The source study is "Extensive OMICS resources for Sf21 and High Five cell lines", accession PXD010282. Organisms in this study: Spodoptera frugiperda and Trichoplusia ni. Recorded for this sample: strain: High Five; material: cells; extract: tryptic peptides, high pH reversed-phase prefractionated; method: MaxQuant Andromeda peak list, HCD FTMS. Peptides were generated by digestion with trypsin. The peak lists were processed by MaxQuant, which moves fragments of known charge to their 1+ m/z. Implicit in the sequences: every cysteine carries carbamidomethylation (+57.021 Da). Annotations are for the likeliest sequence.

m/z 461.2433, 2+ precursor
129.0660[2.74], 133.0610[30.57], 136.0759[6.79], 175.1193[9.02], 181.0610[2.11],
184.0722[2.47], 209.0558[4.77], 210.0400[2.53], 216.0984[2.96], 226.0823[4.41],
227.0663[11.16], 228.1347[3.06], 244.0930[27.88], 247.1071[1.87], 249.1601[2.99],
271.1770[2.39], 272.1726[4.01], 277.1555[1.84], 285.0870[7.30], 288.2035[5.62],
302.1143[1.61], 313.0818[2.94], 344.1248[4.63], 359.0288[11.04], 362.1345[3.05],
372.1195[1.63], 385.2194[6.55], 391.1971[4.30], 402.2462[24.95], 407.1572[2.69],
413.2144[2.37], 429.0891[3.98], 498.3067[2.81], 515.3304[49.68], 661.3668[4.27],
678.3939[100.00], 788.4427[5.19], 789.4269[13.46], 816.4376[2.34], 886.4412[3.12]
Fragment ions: 175.1193 = y1; 288.2035 = y2; 402.2462 = y3; 515.3304 = y4; 678.3939 = y5; 244.0930 = b2; 407.1572 = b3; 271.1770 = y2-NH3; 385.2194 = y3-NH3; 498.3067 = y4-NH3; 661.3668 = y5-NH3; 789.4269 = y6-NH3; 226.0823 = b2-H2O; 227.0663 = b2-NH3; 216.0984 = a2; 228.1347 = int LN; 249.1601 = int YL-CO; 277.1555 = int YL; 391.1971 = int YLN; 136.0759 = Y immonium
Match: DQYLNLR
Confidence in the match: near certain
Not ruled out: none close
Mods: none
Precursor error: +0.5 ppm
Explained intensity: 74%
Protein: Probable nucleoporin Nup58 isoform X1 (LOC113500020, A0A7E5W738)
Location: 419-425